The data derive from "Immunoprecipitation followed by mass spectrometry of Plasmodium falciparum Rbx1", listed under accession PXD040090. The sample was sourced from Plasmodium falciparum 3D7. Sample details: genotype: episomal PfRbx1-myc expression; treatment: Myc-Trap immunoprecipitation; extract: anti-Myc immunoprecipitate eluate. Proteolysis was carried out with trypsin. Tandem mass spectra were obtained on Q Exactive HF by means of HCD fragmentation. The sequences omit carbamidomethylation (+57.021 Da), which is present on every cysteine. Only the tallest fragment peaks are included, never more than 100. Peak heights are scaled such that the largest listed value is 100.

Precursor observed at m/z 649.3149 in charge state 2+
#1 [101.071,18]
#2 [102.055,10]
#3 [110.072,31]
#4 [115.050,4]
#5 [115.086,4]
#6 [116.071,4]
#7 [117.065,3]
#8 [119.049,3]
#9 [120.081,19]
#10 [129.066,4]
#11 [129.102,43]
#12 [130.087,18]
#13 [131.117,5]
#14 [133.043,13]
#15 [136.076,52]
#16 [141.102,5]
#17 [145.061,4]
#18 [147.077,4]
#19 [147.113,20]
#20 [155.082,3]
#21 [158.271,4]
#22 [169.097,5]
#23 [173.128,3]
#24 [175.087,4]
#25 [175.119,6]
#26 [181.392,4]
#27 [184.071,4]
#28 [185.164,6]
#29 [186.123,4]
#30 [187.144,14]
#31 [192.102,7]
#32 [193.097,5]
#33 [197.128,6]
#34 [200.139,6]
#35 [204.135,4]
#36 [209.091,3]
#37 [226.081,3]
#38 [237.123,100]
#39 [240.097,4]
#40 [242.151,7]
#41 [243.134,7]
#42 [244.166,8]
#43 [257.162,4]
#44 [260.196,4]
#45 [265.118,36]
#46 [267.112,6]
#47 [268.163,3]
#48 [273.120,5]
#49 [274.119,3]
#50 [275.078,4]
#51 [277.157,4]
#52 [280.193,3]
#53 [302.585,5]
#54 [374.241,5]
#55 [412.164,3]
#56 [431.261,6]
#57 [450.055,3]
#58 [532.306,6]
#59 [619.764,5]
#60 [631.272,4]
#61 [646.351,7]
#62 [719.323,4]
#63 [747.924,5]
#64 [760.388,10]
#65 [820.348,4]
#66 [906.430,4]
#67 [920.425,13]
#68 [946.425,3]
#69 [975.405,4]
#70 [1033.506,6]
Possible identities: {"TYICNNTGNIK": "confident"}
Elemental formula: C54H88N16O19S; Calculated mass: 1296.6132 Da; Share of listed intensity explained: 54%; Cleavages seen: 9 of 10; Species: Plasmodium falciparum
Peak labels: 129.102 y1-H2O; 130.087 y1-NH3; 133.043 imm(C(cam)); 136.076 imm(Y); 147.113 y1; 237.123 a2; 260.196 y2; 265.118 b2; 273.120 NTG internal; 274.119 IC internal; 275.078 CN internal; 374.241 y3; 431.261 y4; 532.306 y5; 646.351 y6; 760.388 y7; 920.425 y8; 1033.506 y9